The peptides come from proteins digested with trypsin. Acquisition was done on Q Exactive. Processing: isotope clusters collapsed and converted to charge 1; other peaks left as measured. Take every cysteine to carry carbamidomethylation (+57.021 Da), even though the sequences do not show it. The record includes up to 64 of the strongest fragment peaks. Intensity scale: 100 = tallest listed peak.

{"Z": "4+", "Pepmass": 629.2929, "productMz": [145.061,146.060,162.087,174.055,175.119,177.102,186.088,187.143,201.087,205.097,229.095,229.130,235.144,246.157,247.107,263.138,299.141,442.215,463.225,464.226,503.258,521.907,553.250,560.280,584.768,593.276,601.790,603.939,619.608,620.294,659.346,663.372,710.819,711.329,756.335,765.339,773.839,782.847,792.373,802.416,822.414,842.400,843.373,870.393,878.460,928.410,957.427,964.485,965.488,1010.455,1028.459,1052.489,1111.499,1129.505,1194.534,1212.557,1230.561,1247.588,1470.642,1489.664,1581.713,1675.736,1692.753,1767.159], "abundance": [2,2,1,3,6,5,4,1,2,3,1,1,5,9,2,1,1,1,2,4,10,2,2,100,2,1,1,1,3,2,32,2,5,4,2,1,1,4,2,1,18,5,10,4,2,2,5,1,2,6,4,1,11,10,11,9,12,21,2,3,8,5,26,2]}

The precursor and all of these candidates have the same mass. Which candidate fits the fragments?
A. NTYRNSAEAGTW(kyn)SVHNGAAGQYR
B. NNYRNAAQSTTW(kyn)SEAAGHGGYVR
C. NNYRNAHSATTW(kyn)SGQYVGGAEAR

C, namely NNYRNAHSATTW(kyn)SGQYVGGAEAR.

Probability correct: 0.90
Ions assigned: 175.119 y1, 246.157 y2, 503.258 y5, 560.280 y6, 659.346 y7, 822.414 y8, 229.095 b2, 870.393 b7, 957.427 b8, 1028.459 b9, 1129.505 b10, 1230.561 b11, 710.819 b12++, 782.847 b14++, 1692.753 b15, 928.410 b16++, 229.130 y2-NH3, 1010.455 b9-H2O, 1111.499 b10-H2O, 1212.557 b11-H2O, 1489.664 b13-H2O, 773.839 b14-H2O++, 1675.736 b15-NH3, 842.400 a7, 145.061 int(SG), 186.088 int(NA), 201.087 int(AE), 235.144 int(YV-CO), 263.138 int(YV)